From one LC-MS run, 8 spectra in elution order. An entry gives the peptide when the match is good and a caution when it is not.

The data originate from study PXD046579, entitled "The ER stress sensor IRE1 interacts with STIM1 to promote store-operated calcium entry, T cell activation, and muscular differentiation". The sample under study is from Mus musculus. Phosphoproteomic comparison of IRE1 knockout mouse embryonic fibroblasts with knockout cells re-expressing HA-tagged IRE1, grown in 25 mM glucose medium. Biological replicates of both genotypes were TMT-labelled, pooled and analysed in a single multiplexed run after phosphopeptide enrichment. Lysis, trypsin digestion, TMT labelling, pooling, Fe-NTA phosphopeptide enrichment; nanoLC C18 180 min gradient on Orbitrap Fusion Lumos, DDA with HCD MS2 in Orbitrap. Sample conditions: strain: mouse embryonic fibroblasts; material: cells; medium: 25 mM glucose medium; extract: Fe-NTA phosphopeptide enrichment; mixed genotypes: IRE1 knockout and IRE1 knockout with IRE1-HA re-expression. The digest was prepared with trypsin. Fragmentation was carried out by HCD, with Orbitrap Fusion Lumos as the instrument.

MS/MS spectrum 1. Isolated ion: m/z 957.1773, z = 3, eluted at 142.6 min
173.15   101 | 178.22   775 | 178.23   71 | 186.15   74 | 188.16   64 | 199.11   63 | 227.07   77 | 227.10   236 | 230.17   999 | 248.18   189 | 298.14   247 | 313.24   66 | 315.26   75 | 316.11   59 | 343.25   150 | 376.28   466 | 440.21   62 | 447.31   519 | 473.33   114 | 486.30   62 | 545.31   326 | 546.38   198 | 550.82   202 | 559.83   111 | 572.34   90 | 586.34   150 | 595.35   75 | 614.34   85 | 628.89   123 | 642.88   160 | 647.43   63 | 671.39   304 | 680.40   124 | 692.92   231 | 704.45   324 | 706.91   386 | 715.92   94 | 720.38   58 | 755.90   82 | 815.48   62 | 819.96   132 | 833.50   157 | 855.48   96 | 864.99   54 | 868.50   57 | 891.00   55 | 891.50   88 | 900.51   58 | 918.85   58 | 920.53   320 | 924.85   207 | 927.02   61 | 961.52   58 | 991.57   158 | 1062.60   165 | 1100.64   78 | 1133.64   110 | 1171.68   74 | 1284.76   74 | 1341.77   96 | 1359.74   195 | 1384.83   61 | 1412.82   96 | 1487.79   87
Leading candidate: (+229.16)-LSDS(+79.97)K(+229.16)EALGAPEAAASEGTVAK(+229.16) 0.95
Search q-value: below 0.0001 | Neutral mass: 2868.510 Da
Annotated peaks:
m/z 230.17: whole tag
m/z 447.31: y2
m/z 376.28: y1
m/z 706.91: b10-H3PO4 2+
m/z 545.31: b3
m/z 704.45: y5
m/z 920.53: y7
m/z 671.39: b9-H3PO4 2+
m/z 298.14: int(APE)
m/z 227.10: int(PE)
m/z 550.82: b6-H3PO4 2+
m/z 546.38: y3
m/z 1359.74: y12
m/z 1062.60: y9
m/z 642.88: b8-H3PO4 2+
m/z 991.57: y8
m/z 833.50: y6
m/z 343.25: b1
m/z 586.34: b7-H3PO4 2+
m/z 819.96: b12-H3PO4 2+
m/z 1133.64: y10
m/z 855.48: b13-H3PO4 2+
m/z 1341.77: b9-H3PO4
m/z 1412.82: b10-H3PO4
m/z 891.50: b14-H3PO4 2+ isotope
m/z 1487.79: y14
m/z 614.34: b4-H3PO4
m/z 755.90: b10 2+
m/z 1100.64: b6-H3PO4
m/z 315.26: a1
m/z 1171.68: b7-H3PO4
m/z 1284.76: b8-H3PO4
m/z 647.43: y4
m/z 199.11: int(PE-CO)
m/z 815.48: y6-H2O
m/z 486.30: b5-H3PO4 2+
m/z 440.21: int(PEAAA)
m/z 720.38: b9 2+
m/z 891.00: b14-H3PO4 2+

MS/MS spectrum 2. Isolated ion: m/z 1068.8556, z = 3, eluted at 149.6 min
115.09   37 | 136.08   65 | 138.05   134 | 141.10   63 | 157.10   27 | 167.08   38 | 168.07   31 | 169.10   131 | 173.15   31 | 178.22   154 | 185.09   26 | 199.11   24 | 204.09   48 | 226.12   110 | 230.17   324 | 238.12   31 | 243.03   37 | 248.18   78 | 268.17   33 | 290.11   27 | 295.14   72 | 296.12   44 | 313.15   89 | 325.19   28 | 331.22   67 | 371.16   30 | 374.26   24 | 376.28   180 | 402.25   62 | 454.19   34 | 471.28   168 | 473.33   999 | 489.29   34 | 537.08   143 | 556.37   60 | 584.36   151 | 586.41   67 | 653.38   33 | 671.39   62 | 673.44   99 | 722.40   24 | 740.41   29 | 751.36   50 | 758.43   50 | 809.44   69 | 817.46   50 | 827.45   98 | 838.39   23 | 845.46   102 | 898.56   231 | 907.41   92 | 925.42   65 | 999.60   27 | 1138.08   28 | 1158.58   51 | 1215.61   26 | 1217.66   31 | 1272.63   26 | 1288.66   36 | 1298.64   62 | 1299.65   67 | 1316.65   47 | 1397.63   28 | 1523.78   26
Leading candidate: (+229.16)-TAS(+79.97)ISSSPSEGTPAVGSYGC(+57.02)TPQSLPK(+229.16) 0.90; else (+229.16)-TASIS(+79.97)SSPSEGTPAVGSYGC(+57.02)TPQSLPK(+229.16) 0.05
The doubt is over which residue is modified.
Neutral mass: 3203.545 Da
Annotated peaks, assuming the first:
m/z 473.33: y2
m/z 230.17: whole tag
m/z 898.56: y6
m/z 376.28: y1
m/z 471.28: b3-H3PO4
m/z 584.36: b4-H3PO4
m/z 169.10: int(PA)
m/z 226.12: int(PQ)
m/z 845.46: b7-H3PO4
m/z 673.44: y4
m/z 313.15: int(PQS)
m/z 295.14: int(PQS-H2O)
m/z 331.22: b1
m/z 586.41: y3
m/z 136.08: Imm-Y
m/z 925.42: b7-H2O
m/z 141.10: int(PA-CO)
m/z 402.25: b2
m/z 671.39: b5-H3PO4
m/z 1158.58: b10-H3PO4
m/z 758.43: b6-H3PO4
m/z 751.36: b5-H2O
m/z 1316.65: b12-H3PO4
m/z 167.08: int(SP-H2O)
m/z 268.17: int(PAV)
m/z 371.16: int(PSEG)
m/z 325.19: int(PAVG)
m/z 157.10: int(VG)
m/z 999.60: y7
m/z 1215.61: b11-H3PO4
m/z 185.09: int(SP)
m/z 1523.78: y12
m/z 374.26: a2
m/z 199.11: int(TP)
m/z 838.39: b6-H2O

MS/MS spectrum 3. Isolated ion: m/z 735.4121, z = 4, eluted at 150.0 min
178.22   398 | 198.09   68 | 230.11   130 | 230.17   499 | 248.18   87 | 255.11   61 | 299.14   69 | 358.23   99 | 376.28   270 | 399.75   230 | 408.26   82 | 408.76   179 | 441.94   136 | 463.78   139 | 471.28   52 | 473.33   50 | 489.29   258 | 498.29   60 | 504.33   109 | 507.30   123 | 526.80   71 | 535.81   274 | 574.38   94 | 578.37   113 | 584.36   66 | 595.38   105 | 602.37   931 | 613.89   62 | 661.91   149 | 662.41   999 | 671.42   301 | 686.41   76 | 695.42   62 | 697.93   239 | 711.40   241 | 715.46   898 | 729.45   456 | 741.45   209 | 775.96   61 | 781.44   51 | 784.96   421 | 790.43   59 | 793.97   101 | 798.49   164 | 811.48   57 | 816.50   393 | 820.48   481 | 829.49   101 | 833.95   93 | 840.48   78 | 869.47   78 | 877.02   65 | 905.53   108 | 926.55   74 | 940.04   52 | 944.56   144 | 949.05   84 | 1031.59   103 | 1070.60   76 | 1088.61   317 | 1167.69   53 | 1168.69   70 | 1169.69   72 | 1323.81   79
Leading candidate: (+229.16)-ATSLLTQSGLASSAPAK(+229.16)S(+79.97)PGAQK(+229.16) 0.99
Neutral mass: 2937.619 Da
Annotated peaks:
m/z 662.41: y9-H3PO4 2+
m/z 602.37: b4
m/z 715.46: b5
m/z 230.17: whole tag
m/z 820.48: y13-H3PO4 2+
m/z 729.45: y5
m/z 784.96: y12-H3PO4 2+
m/z 816.50: b6
m/z 1088.61: b9
m/z 376.28: y1
m/z 489.29: b3
m/z 711.40: y9 2+
m/z 697.93: y10-H3PO4 2+
m/z 741.45: y11-H3PO4 2+
m/z 798.49: b6-H2O
m/z 944.56: b7
m/z 230.11: int(TQ)
m/z 578.37: y7-H3PO4 2+
m/z 504.33: y2
m/z 905.53: y15-H3PO4 2+
m/z 1031.59: b8
m/z 574.38: a4
m/z 833.95: y12 2+
m/z 949.05: y16-H3PO4 2+
m/z 1323.81: y9-H3PO4
m/z 869.47: y13 2+
m/z 1070.60: b9-H2O
m/z 926.55: b7-H2O
m/z 584.36: b4-H2O
m/z 877.02: y14-H3PO4 2+
m/z 613.89: y8-H3PO4 2+
m/z 790.43: y11 2+
m/z 471.28: b3-H2O

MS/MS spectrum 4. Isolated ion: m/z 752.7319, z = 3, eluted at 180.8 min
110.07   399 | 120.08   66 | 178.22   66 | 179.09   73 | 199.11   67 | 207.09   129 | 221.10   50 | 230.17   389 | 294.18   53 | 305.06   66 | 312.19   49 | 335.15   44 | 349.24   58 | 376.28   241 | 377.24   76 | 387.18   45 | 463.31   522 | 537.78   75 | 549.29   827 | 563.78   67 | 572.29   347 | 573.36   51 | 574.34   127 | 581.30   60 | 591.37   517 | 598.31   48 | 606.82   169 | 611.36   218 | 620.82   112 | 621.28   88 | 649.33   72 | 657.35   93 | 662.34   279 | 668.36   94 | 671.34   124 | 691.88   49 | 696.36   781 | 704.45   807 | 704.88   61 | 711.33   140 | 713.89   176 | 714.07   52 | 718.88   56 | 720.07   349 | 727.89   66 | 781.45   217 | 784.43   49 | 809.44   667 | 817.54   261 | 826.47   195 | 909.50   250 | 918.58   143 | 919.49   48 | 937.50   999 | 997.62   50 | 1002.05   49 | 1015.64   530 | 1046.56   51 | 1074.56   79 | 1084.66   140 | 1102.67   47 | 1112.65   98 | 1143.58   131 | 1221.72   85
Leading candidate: (+229.16)-FGDFLQHS(+79.97)PTILQSK(+229.16) 0.99
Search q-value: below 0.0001 | Neutral mass: 2255.174 Da
Annotated peaks:
m/z 937.50: b6
m/z 549.29: b3
m/z 704.45: y4
m/z 696.36: b4
m/z 809.44: b5
m/z 1015.64: y7
m/z 463.31: y2
m/z 591.37: y3
m/z 110.07: Imm-H
m/z 230.17: whole tag
m/z 720.07: parent-H3PO4 3+
m/z 572.29: b8-H3PO4 2+
m/z 817.54: y5
m/z 909.50: a6
m/z 376.28: y1
m/z 611.36: y9-H3PO4 2+
m/z 781.45: a5
m/z 918.58: y6
m/z 711.33: b10-H2O 2+
m/z 1084.66: y8-H3PO4
m/z 1143.58: b8-H3PO4
m/z 574.34: y3-NH3
m/z 671.34: b10-H3PO4 2+
m/z 620.82: b9-H3PO4 2+
m/z 668.36: a4
m/z 621.28: b8 2+
m/z 1221.72: y9-H3PO4
m/z 1074.56: b7
m/z 377.24: b1
m/z 537.78: b7 2+
m/z 199.11: int(PT)
m/z 305.06: int(HS(+79.97))
m/z 727.89: b11-H3PO4 2+
m/z 120.08: Imm-F
m/z 349.24: a1
m/z 294.18: int(PTI-H2O)
m/z 573.36: y3-H2O
m/z 1046.56: a7
m/z 997.62: y7-H2O
m/z 312.19: int(PTI)
m/z 784.43: b12-H3PO4 2+
m/z 919.49: b6-H2O

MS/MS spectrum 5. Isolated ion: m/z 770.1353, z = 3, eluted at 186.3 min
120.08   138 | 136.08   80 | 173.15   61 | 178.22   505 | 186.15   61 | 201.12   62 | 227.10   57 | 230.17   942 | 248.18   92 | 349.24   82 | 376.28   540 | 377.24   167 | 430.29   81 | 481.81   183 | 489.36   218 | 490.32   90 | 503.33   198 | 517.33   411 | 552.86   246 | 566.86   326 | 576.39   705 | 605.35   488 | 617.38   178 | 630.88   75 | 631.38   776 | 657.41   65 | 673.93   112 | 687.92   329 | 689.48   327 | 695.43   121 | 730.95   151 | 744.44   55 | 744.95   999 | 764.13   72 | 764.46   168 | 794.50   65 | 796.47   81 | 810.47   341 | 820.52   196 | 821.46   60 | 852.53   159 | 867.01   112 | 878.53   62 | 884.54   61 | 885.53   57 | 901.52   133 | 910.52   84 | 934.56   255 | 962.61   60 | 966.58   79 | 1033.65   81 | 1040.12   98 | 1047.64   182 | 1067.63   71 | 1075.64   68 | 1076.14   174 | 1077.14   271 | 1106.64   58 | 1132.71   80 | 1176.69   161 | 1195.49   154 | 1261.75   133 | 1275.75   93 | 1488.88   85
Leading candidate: (+229.16)-FLDK(+229.16)AVELNMISLK(+229.16) 0.99
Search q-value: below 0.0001 | Neutral mass: 2307.384 Da
Annotated peaks:
m/z 744.95: b9 2+
m/z 230.17: whole tag
m/z 631.38: b7 2+
m/z 576.39: y3
m/z 376.28: y1
m/z 605.35: b3
m/z 517.33: b5 2+
m/z 810.47: b10 2+
m/z 687.92: b8 2+
m/z 689.48: y4
m/z 566.86: b6 2+
m/z 934.56: y6
m/z 489.36: y2
m/z 820.52: y5
m/z 481.81: b4 2+
m/z 1047.64: y7
m/z 764.46: parent-NH3 3+
m/z 377.24: b1
m/z 1176.69: y8
m/z 852.53: y11 2+
m/z 120.08: Imm-F
m/z 901.52: b12-H2O 2+
m/z 1261.75: b7
m/z 867.01: b11 2+
m/z 1275.75: y9
m/z 490.32: b2
m/z 1488.88: b9
m/z 910.52: b12 2+
m/z 349.24: a1
m/z 1033.65: b5
m/z 1132.71: b6
m/z 966.58: y13 2+
m/z 764.13: parent-H2O 3+
m/z 657.41: int(LDK(+229.16)A)
m/z 201.12: int(IS)
m/z 962.61: b4

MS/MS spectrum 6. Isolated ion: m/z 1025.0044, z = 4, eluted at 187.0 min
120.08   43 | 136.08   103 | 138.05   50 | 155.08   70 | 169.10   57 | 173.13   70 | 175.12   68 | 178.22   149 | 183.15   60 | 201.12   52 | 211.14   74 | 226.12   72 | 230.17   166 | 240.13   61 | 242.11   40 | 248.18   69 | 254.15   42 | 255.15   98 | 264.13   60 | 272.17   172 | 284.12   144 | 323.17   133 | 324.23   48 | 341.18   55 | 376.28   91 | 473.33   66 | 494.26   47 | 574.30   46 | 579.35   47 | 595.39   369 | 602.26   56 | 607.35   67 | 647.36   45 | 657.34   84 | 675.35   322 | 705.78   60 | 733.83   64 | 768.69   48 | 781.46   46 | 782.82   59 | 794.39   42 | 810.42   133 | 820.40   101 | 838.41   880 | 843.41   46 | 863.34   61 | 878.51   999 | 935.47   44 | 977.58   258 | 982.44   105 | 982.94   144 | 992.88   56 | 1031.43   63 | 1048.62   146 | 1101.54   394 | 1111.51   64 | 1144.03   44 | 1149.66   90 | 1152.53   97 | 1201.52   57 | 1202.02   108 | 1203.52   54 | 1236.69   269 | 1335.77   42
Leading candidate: (+229.16)-ETGGTYPPS(+79.97)PPPHSS(+79.97)PTPAATVAATVSTAVPGEPLLPR 0.45; else (+229.16)-ETGGTYPPS(+79.97)PPPHSSPT(+79.97)PAATVAATVSTAVPGEPLLPR 0.20; else (+229.16)-ETGGTYPPS(+79.97)PPPHS(+79.97)SPTPAATVAATVSTAVPGEPLLPR 0.10; else (+229.16)-ETGGTYPPS(+79.97)PPPHSSPTPAAT(+79.97)VAATVSTAVPGEPLLPR 0.05
The doubt is over which residue is modified.
Neutral mass: 4095.988 Da
Annotated peaks, assuming the first:
m/z 878.51: y8
m/z 838.41: b6
m/z 1101.54: b9-H3PO4
m/z 595.39: y5
m/z 675.35: b5
m/z 1236.69: y12
m/z 977.58: y9
m/z 272.17: y2
m/z 230.17: whole tag
m/z 1048.62: y10
m/z 284.12: int(PGE)
m/z 810.42: a6
m/z 1202.02: b21-H2O 2+ isotope
m/z 136.08: Imm-Y
m/z 820.40: b6-H2O
m/z 255.15: y2-NH3
m/z 1149.66: y11
m/z 657.34: b5-H2O
m/z 211.14: int(PL)
m/z 155.08: int(PG)
m/z 173.13: int(TV-CO)
m/z 175.12: y1
m/z 607.35: int(PGEPLL)
m/z 1031.43: b17-H2O 2+
m/z 240.13: int(PAA)
m/z 183.15: int(PL-CO)
m/z 1201.52: b21-H2O 2+
m/z 169.10: int(PA)
m/z 341.18: int(TPAA)
m/z 201.12: int(TV)
m/z 324.23: int(PLL)
m/z 494.26: int(PGEPL)
m/z 781.46: y7
m/z 574.30: b4
m/z 647.36: a5
m/z 935.47: b7
m/z 254.15: int(VPG)
m/z 1335.77: y13

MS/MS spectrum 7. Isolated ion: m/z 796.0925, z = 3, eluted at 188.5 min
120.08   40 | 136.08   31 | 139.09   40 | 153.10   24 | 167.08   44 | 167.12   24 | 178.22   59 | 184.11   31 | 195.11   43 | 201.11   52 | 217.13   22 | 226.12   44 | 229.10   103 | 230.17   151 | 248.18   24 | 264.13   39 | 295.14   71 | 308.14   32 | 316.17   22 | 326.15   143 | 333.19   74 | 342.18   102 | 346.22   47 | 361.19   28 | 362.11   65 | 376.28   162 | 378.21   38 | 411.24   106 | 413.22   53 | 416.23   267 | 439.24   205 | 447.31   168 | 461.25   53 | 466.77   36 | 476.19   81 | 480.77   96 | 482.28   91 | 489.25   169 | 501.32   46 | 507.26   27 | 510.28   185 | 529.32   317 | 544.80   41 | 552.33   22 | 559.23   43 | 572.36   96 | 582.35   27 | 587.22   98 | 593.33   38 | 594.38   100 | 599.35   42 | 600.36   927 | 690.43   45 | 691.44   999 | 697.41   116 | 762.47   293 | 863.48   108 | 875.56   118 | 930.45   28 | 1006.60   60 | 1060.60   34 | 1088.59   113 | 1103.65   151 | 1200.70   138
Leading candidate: (+229.16)-ADLAPPS(+79.97)PQPPMLAPFAK(+229.16) 0.99
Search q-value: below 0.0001 | Neutral mass: 2385.256 Da
Annotated peaks:
m/z 691.44: y4
m/z 600.36: b4
m/z 529.32: b3
m/z 762.47: y5
m/z 416.23: b2
m/z 439.24: int(PPML)
m/z 510.28: int(PPMLA)
m/z 447.31: y2
m/z 376.28: y1
m/z 230.17: whole tag
m/z 1103.65: y8
m/z 326.15: int(PPM)
m/z 1200.70: y9
m/z 875.56: y6
m/z 697.41: b5
m/z 1088.59: b9-H3PO4
m/z 863.48: b7-H3PO4
m/z 229.10: int(PM)
m/z 342.18: int(PML)
m/z 594.38: y3
m/z 587.22: int(PPS(+79.97)PQ)
m/z 572.36: a4
m/z 362.11: int(PPS(+79.97))
m/z 1006.60: y7
m/z 413.22: int(PMLA)
m/z 201.11: int(PM-CO)
m/z 346.22: y4 2+
m/z 501.32: a3
m/z 226.12: int(PQ)
m/z 195.11: int(PP)
m/z 120.08: Imm-F
m/z 582.35: b4-H2O
m/z 167.12: int(PP-CO)
m/z 316.17: int(MLA)
m/z 552.33: y8 2+

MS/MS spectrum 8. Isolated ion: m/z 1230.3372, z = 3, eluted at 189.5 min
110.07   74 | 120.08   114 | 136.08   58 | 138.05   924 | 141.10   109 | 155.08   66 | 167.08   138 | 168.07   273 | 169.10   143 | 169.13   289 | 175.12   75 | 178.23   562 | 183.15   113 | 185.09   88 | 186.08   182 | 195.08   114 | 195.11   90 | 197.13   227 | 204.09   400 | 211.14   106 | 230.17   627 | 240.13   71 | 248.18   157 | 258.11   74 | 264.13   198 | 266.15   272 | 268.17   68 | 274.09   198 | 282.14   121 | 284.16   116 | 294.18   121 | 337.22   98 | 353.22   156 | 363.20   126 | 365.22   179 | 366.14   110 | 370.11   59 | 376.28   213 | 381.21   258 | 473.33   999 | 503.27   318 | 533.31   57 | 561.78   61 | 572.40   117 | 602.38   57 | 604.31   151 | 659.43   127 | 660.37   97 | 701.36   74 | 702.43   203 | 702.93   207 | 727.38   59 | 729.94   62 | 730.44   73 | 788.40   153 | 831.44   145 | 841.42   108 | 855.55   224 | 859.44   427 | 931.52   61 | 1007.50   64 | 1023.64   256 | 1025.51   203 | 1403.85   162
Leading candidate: (+229.16)-SADTPSAPS(+79.97)PPPTPAPVPVPLPPSVPAPVSVPK(+229.16) 0.90
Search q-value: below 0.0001 | Neutral mass: 3687.990 Da
Annotated peaks:
m/z 473.33: y2
m/z 230.17: whole tag
m/z 859.44: b7
m/z 503.27: b3
m/z 266.15: int(PAP)
m/z 381.21: int(PPSV)
m/z 1023.64: y8
m/z 855.55: y6
m/z 376.28: y1
m/z 702.93: y12 2+ isotope
m/z 1025.51: b9-H3PO4
m/z 702.43: y12 2+
m/z 264.13: int(PPS-H2O)
m/z 365.22: int(PAPV)
m/z 1403.85: y12
m/z 788.40: b6
m/z 604.31: b4
m/z 831.44: a7
m/z 659.43: y4
m/z 282.14: int(PPS)
m/z 294.18: int(PVP)
m/z 572.40: y3
m/z 284.16: int(PSV)
m/z 841.42: b7-H2O
m/z 268.17: int(APV)